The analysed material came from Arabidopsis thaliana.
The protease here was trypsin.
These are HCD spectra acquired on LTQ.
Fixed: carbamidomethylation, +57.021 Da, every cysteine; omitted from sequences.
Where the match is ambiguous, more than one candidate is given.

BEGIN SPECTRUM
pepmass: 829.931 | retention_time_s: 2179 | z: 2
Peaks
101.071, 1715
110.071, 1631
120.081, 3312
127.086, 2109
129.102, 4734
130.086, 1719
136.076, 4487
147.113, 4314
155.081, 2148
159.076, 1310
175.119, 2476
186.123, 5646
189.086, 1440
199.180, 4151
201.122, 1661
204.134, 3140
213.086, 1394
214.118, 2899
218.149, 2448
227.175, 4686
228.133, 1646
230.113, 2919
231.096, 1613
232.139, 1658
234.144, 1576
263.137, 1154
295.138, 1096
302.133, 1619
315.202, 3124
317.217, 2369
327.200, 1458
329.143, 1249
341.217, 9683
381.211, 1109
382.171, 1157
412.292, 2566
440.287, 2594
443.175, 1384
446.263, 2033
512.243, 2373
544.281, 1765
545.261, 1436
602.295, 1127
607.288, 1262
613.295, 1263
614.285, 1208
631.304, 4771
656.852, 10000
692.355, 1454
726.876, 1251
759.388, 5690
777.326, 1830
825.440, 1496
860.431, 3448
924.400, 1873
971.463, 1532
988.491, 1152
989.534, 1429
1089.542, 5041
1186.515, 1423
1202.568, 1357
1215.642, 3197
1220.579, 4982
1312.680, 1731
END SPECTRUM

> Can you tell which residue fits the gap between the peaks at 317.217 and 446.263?
The match is glutamate (E): gap 129.046, residue mass 129.043.

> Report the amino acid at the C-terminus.
K, lysine.

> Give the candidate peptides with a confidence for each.
TSTGPPESTELLEVAK (confident, 99%)

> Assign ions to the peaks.
129.102  y1-H2O
130.086  y1-NH3
147.113  y1
189.086  b2
201.122  y2-NH3
218.149  y2
317.217  y3
329.143  b4-H2O
446.263  y4
656.852  y12^2
726.876  y14-H2O^2
989.534  y9
1215.642  y11
1312.680  y12